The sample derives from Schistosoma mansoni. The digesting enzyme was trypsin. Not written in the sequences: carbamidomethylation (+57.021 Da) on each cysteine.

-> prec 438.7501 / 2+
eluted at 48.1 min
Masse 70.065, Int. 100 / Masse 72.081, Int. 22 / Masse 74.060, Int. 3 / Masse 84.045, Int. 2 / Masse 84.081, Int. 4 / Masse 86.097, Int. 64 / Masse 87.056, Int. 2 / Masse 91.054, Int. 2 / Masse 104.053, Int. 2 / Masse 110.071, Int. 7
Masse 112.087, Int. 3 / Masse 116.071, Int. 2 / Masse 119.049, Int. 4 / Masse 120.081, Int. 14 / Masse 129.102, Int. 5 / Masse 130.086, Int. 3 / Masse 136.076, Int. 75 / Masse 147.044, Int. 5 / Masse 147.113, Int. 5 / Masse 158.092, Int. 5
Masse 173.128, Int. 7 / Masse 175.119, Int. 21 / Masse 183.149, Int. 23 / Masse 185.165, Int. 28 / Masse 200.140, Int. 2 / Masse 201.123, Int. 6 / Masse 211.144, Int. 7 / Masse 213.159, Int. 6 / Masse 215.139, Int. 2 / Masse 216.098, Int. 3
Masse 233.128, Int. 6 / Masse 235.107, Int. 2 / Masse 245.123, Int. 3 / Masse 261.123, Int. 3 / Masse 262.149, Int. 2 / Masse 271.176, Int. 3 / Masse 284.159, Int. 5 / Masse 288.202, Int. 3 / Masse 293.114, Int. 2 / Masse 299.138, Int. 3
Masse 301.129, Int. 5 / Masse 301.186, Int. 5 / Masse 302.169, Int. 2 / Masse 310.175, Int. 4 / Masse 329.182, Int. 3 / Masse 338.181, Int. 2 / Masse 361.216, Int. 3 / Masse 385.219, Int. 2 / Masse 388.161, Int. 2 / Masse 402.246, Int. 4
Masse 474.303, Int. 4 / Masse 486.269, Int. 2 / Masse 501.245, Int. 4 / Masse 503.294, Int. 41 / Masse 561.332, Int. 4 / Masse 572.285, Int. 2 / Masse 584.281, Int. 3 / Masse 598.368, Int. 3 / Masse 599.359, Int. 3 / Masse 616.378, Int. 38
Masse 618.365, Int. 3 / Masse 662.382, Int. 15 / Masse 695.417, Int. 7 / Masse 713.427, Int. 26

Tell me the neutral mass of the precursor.
875.486 Da [(m/z − 1.00728) × 2].

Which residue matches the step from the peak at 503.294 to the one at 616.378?
Gap 113.084: leucine or isoleucine (L/I), residue mass 113.084.

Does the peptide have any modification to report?
Modifications to report: none.

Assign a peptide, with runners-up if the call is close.
  YPLTNIR, 99%

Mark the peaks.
{"imm(P)": 70.065, "imm(Y)": 136.076, "imm(L/I)": 86.097, "y4": 503.294, "y5": 616.378, "y6": 713.427, "int(PL-28)": 183.149, "y1": 175.119, "int(PL)": 211.144, "y6-18": 695.417, "a2": 233.128, "y1-17": 158.092, "y3": 402.246, "imm(T)": 74.060, "int(TN)": 216.098, "y2-17": 271.176, "b2": 261.123, "y2": 288.202, "int(LTN)": 329.182, "y5-18": 598.368, "imm(R-17)": 112.087, "y4-17": 486.269, "y3-17": 385.219, "imm(N)": 87.056, "int(LT)": 215.139}
Probable second peptide in the scan: LVTSLVSR/2 at m/z 437.77, with b2 213.159, y2 262.149, y3 361.216, y4 474.303, y5 561.332, y6 662.382